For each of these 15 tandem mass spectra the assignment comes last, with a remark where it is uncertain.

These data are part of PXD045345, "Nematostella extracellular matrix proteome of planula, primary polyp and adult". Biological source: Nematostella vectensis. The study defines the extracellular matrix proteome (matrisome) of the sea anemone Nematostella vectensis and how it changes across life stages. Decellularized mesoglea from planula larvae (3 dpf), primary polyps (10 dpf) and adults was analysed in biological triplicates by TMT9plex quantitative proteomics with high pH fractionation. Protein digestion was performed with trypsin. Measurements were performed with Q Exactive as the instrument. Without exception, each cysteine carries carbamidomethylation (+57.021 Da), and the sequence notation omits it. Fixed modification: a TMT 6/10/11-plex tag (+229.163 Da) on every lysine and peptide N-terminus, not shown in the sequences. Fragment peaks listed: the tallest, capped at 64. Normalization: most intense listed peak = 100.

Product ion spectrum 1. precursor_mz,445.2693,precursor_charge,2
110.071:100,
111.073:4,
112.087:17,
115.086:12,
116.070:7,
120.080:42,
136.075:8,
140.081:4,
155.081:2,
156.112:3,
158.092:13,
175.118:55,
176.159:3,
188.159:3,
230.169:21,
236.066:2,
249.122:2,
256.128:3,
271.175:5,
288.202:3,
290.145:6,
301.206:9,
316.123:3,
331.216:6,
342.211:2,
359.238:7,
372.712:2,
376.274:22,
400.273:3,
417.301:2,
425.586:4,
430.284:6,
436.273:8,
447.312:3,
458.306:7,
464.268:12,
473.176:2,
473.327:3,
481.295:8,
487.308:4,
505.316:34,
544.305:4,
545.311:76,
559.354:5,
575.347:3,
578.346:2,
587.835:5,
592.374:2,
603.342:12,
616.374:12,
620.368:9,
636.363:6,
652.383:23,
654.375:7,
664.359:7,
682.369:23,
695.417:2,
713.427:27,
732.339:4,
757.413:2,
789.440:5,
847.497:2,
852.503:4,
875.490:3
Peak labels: -
Call: unknown

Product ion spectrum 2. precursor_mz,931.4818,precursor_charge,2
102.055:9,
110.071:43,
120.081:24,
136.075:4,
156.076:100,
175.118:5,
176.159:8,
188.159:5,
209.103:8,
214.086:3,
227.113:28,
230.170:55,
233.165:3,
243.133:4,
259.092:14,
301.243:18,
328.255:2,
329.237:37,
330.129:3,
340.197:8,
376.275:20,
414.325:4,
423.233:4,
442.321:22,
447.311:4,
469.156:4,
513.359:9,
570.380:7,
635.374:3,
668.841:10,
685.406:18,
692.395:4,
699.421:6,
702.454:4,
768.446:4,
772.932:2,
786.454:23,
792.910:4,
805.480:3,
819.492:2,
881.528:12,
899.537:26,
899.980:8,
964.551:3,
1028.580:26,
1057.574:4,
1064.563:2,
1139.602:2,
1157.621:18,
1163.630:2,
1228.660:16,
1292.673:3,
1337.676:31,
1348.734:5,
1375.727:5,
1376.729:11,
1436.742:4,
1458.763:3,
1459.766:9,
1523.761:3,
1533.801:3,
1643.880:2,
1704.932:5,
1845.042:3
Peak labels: -
Call: not identified

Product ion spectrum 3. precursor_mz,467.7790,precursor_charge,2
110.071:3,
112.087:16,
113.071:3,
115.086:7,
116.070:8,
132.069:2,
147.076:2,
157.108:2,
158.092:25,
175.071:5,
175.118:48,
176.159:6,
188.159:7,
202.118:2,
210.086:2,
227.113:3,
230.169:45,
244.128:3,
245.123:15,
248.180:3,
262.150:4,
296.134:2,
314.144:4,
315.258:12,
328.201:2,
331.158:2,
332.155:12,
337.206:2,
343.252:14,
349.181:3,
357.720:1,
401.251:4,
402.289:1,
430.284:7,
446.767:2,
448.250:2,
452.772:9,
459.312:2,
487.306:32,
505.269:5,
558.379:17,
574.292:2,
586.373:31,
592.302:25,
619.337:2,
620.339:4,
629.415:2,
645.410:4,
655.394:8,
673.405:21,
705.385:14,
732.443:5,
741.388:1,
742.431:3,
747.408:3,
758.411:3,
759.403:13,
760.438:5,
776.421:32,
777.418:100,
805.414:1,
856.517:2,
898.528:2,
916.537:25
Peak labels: 175.12 y1 | 230.17 cleaved tag | 487.31 b3 | 586.37 b4 | 158.09 y1-17 | 673.41 b5 | 558.38 a4 | 112.09 imm R-17 | 245.12 y2-17 | 332.16 y3-17 | 655.39 b5-18 | 430.28 b2 | 505.27 y5 | 732.44 a6 | 760.44 b6 | 262.15 y2 | 645.41 a5 | 349.18 y3 | 742.43 b6-18 | 244.13 internal-GVS | 157.11 y1-18 | 459.31 a3 | 331.16 internal-GVSS | 448.25 y4 | 402.29 a2
Call: SIGVSSR - doubtful / ISGVSSR - doubtful

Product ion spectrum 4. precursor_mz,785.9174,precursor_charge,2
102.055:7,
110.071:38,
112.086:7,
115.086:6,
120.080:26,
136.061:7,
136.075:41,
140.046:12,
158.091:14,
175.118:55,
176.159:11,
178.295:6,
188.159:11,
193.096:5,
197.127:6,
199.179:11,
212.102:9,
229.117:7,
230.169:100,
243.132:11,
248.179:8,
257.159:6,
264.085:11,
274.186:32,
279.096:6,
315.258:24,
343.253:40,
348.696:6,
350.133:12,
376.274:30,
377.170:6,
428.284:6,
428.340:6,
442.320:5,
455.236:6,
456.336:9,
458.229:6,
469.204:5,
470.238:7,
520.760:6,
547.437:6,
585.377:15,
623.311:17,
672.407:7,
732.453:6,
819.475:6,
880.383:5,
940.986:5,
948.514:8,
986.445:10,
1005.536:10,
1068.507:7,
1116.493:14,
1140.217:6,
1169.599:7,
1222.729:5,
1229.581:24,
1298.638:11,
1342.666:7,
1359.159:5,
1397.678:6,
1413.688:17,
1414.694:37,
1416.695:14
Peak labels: 230.17 cleaved tag | 175.12 y1 | 136.08 imm Y | 343.25 b1 | 274.19 y2 | 120.08 imm F | 315.26 a1 | 623.31 y5 | 585.38 b3 | 158.09 y1-17 | 350.13 internal-EGY | 1005.54 b7 | 986.45 y8 | 456.34 b2 | 948.51 b6 | 112.09 imm R-17 | 672.41 b4 | 102.06 imm E | 819.48 b5 | 428.34 a2 | 257.16 y2-17
Call: IIESFEGYEVR - confident
Chemical formula: C69[13C]4H112N15[15N]O22
Share of listed intensity explained: 51%
Species: Nematostella vectensis

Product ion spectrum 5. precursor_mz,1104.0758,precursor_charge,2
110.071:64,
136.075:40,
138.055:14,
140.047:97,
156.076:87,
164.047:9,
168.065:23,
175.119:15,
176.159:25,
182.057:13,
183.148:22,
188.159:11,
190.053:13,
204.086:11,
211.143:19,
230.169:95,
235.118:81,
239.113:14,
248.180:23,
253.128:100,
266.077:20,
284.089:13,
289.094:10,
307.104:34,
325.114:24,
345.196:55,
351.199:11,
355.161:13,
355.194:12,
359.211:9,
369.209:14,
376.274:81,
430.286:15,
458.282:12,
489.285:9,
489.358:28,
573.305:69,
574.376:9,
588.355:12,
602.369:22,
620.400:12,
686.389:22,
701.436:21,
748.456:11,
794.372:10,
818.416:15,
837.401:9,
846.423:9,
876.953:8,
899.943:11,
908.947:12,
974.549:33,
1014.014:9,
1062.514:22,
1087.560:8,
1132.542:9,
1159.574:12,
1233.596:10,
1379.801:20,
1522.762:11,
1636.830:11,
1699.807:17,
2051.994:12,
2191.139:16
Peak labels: 230.17 cleaved tag | 376.27 y1 | 573.31 b3 | 345.20 b1 | 974.55 y6 | 489.36 y2 | 686.39 b4 | 430.29 a2 | 355.16 internal-PEQ | 458.28 b2 | 620.40 y3 | 748.46 y4 | 1233.60 b9 | 846.42 b5 | 1132.54 b8
Call: DIDLCTNATPEQMIK - confident
Chemical formula: C88[13C]8H161N21[15N]2O31S2
Share of listed intensity explained: 30%
Species: Nematostella vectensis

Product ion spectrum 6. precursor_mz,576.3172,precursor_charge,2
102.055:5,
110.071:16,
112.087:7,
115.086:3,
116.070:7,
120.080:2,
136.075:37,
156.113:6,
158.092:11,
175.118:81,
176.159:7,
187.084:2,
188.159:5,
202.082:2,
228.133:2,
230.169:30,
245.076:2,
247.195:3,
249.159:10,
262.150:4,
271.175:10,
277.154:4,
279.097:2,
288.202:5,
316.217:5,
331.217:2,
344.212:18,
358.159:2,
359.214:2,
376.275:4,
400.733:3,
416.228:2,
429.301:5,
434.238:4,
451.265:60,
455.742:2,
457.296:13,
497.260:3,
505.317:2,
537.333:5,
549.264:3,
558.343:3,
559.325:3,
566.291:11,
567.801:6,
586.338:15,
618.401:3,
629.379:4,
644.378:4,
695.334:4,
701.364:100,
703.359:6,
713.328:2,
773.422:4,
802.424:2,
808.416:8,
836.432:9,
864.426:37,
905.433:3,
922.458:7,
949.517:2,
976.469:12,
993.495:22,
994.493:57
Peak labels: 701.36 b4 | 175.12 y1 | 451.27 y3 | 136.08 imm Y | 864.43 b5 | 230.17 cleaved tag | 344.21 b1 | 586.34 b3 | 457.30 b2 | 158.09 y1-17 | 566.29 y4 | 271.18 y2-17 | 249.16 internal-YI-28 | 836.43 a5 | 808.42 y6 | 112.09 imm R-17 | 567.80 prec-17^2+ | 429.30 a2 | 316.22 a1 | 102.06 imm E | 288.20 y2 | 695.33 y5 | 434.24 y3-17 | 277.15 internal-YI | 558.34 a3 | 549.26 y4-17 | 279.10 internal-DY | 358.16 internal-LED | 245.08 internal-ED
Call: NLEDYIR - fairly confident
Chemical formula: C48[13C]4H83N12[15N]O16
Share of listed intensity explained: 70%
Species: Nematostella vectensis

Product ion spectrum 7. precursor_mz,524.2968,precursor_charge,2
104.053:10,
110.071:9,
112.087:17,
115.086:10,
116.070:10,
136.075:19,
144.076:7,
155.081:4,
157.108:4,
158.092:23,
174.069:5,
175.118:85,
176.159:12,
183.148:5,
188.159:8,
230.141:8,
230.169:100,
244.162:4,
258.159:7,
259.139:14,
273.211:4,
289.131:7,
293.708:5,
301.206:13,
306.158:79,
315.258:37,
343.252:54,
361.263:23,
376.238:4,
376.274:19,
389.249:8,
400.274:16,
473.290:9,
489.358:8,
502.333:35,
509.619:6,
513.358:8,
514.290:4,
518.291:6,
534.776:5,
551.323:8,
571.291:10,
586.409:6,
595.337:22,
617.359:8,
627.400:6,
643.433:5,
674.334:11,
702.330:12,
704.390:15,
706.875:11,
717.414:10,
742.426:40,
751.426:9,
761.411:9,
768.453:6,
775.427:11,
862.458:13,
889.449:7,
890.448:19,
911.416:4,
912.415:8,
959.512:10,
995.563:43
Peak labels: 230.17 cleaved tag | 175.12 y1 | 306.16 y2 | 742.43 b5 | 158.09 y1-17 | 112.09 imm R-17 | 400.27 b2 | 301.21 b1 | 104.05 imm M | 513.36 b3 | 289.13 y2-17 | 627.40 b4 | 273.21 a1 | 157.11 y1-18
Call: AVLNDMR - fairly confident
Chemical formula: C41[13C]4H79N12[15N]O13S
Share of listed intensity explained: 41%
Species: Nematostella vectensis

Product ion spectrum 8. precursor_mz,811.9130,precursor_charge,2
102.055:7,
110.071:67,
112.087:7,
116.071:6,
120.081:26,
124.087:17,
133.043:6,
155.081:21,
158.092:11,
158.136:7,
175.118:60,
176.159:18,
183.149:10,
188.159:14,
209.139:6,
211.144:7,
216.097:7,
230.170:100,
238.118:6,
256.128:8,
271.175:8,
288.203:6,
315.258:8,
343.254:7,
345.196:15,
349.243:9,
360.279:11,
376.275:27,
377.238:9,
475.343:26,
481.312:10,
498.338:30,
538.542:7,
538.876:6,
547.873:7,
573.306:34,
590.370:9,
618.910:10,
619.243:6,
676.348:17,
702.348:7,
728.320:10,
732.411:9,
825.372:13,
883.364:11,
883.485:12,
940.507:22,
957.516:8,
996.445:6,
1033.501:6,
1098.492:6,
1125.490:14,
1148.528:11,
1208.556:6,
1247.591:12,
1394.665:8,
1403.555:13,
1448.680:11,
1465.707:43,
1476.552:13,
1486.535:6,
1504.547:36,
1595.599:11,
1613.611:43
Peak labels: 230.17 cleaved tag | 175.12 y1 | 498.34 y4 | 120.08 imm F | 1125.49 b7 | 883.36 b5 | 158.09 y1-17 | 481.31 y4-17 | 349.24 a1 | 377.24 b1 | 957.52 y8 | 271.18 y2-17 | 112.09 imm R-17 | 102.06 imm E | 288.20 y2 | 996.45 b6 | 133.04 imm C(cam)
Call: FCEGCLEPILR - fairly confident
Chemical formula: C68[13C]4H116N17[15N]O20S2
Share of listed intensity explained: 32%
Species: Nematostella vectensis

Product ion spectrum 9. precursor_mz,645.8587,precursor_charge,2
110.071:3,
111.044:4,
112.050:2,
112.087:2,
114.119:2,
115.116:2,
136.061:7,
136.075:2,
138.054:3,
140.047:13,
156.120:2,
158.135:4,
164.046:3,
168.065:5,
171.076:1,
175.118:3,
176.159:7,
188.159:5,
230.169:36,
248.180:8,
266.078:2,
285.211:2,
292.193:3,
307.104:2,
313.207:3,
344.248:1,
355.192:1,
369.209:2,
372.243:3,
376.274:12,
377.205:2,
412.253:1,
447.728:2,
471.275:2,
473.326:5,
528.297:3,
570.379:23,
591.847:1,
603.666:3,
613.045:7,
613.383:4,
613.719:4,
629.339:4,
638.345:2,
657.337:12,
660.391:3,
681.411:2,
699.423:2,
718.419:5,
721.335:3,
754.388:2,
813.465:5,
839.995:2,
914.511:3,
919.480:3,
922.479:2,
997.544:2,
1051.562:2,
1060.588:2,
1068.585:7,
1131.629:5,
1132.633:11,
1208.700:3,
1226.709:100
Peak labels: 230.17 cleaved tag | 570.38 y3 | 376.27 y1 | 657.34 b4-64 | 473.33 y2 | 813.47 y5 | 914.51 y6 | 721.34 b4 | 528.30 b3-64 | 754.39 b5-64 | 681.41 y4-18 | 377.21 b1 | 699.42 y4
Call: M(ox)TNEPPK - fairly confident
Chemical formula: C50[13C]8H97N11[15N]2O17S
Share of listed intensity explained: 29%

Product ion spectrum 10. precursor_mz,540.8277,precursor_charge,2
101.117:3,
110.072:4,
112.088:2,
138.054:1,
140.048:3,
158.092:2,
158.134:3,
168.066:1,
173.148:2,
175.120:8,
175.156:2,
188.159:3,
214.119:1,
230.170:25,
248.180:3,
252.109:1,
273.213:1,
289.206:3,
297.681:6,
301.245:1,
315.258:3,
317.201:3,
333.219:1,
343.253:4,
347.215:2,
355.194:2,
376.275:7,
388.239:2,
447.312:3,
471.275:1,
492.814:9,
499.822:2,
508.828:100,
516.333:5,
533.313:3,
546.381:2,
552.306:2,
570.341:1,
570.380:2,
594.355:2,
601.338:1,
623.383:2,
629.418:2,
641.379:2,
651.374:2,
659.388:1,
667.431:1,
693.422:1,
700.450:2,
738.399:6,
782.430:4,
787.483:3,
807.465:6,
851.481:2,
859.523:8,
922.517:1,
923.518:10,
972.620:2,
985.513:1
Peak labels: 230.17 cleaved tag | 175.12 y1 | 807.47 b5 | 738.40 y6 | 110.07 imm H | 343.25 b1 | 315.26 a1 | 347.22 b4^2+ | 594.36 b3 | 112.09 imm R-17 | 158.09 y1-17 | 601.34 y5 | 693.42 b4
Call: IHNVNVR - leaning

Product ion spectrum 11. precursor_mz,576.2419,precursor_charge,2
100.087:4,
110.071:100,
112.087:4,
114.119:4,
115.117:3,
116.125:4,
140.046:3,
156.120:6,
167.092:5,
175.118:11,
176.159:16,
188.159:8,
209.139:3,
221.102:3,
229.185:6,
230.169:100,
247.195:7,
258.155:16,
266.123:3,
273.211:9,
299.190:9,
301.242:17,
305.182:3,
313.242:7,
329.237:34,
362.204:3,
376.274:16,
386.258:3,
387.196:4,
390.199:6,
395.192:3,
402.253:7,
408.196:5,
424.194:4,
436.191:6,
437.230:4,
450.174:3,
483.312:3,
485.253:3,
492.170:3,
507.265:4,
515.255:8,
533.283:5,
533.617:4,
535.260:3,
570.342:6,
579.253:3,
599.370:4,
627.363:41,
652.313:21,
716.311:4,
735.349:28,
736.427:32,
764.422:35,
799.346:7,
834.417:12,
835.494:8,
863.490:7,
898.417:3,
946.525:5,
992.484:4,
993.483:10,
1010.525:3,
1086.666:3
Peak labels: -
Call: not identified

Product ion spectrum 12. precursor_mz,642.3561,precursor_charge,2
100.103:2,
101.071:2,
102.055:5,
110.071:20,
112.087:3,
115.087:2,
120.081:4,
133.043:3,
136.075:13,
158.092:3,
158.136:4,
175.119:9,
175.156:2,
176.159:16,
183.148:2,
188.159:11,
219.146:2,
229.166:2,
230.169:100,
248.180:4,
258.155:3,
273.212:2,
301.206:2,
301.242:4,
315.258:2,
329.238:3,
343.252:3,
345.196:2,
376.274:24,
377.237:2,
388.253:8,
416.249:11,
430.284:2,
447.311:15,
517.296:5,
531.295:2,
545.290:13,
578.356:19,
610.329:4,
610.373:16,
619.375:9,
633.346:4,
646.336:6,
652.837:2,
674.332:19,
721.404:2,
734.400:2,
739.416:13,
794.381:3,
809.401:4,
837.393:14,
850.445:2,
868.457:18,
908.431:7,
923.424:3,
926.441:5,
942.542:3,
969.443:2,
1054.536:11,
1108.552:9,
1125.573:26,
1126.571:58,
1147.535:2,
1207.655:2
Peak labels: -
Call: unassigned

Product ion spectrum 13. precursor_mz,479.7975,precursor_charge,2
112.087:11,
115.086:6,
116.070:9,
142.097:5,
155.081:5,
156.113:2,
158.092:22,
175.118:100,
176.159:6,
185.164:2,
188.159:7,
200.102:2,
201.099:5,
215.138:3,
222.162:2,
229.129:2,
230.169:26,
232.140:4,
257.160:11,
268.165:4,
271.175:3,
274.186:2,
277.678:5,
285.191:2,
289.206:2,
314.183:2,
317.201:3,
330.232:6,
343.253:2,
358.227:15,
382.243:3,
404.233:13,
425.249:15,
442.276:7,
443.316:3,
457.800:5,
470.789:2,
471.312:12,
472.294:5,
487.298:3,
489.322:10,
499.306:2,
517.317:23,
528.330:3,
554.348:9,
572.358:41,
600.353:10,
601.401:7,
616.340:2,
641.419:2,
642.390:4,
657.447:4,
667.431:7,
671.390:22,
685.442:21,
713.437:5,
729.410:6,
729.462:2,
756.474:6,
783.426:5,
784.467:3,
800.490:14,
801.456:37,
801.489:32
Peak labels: 175.12 y1 | 230.17 cleaved tag | 517.32 b3 | 158.09 y1-17 | 671.39 b5 | 425.25 y4-17 | 404.23 b2 | 112.09 imm R-17 | 489.32 a3 | 442.28 y4 | 756.47 a6 | 642.39 y6 | 268.17 internal-LPG | 784.47 b6 | 317.20 b1 | 271.18 y2-17 | 470.79 prec-18^2+ | 289.21 a1 | 499.31 b3-18
Call: SSLPGLR - doubtful

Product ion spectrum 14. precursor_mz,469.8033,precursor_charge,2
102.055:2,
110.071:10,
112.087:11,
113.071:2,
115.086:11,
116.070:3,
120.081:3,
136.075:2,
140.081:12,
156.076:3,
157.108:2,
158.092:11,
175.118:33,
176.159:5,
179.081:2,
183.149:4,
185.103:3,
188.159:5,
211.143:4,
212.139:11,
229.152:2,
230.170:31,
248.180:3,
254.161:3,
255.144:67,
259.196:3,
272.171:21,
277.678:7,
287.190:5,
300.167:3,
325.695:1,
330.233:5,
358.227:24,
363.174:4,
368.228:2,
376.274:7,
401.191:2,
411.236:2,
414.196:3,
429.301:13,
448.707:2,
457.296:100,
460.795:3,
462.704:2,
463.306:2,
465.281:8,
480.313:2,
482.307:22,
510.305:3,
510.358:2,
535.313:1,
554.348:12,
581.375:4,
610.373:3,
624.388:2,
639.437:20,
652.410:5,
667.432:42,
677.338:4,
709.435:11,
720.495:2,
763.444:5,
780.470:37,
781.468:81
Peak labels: 457.30 b3 | 255.14 y2-17 | 667.43 b5 | 175.12 y1 | 230.17 cleaved tag | 358.23 b2 | 482.31 y4 | 272.17 y2 | 639.44 a5 | 429.30 a3 | 554.35 b4 | 158.09 y1-17 | 112.09 imm R-17 | 465.28 y4-17 | 330.23 a2 | 287.19 b1 | 652.41 y6 | 581.38 y5 | 183.15 internal-PL-28 | 211.14 internal-PL | 460.80 prec-18^2+ | 254.16 y2-18 | 259.20 a1 | 368.23 y3-17 | 157.11 y1-18
Call: GAVPLPR - fairly confident
Chemical formula: C40[13C]4H76N11[15N]O10
Share of listed intensity explained: 63%

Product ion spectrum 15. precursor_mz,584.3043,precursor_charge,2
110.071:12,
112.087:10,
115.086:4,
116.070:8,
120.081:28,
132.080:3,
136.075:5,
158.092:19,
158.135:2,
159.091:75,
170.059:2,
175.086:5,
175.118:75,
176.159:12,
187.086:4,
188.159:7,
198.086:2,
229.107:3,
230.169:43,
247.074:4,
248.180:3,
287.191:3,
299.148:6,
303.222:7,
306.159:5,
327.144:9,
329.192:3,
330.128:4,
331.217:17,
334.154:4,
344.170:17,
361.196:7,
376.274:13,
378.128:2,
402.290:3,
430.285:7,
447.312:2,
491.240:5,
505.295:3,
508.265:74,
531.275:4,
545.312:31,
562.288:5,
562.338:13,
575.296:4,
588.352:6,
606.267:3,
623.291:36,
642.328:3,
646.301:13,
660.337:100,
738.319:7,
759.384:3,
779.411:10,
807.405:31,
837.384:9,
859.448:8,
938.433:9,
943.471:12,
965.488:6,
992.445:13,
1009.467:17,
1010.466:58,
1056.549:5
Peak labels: 660.34 b4 | 159.09 imm W | 175.12 y1 | 508.27 y3 | 230.17 cleaved tag | 623.29 y4 | 807.41 b5 | 545.31 b3 | 120.08 imm F | 158.09 y1-17 | 331.22 b1 | 344.17 y2-17 | 112.09 imm R-17 | 779.41 a5 | 837.38 y6 | 430.29 b2 | 303.22 a1 | 738.32 y5 | 361.20 y2 | 306.16 internal-FW-28 | 491.24 y3-17 | 330.13 internal-VDD | 334.15 internal-FW | 575.30 prec-18^2+ | 402.29 a2 | 642.33 b4-18 | 606.27 y4-17 | 378.13 internal-DDF
Call: TVDDFWR - fairly confident
Chemical formula: C51[13C]4H79N12[15N]O15
Share of listed intensity explained: 69%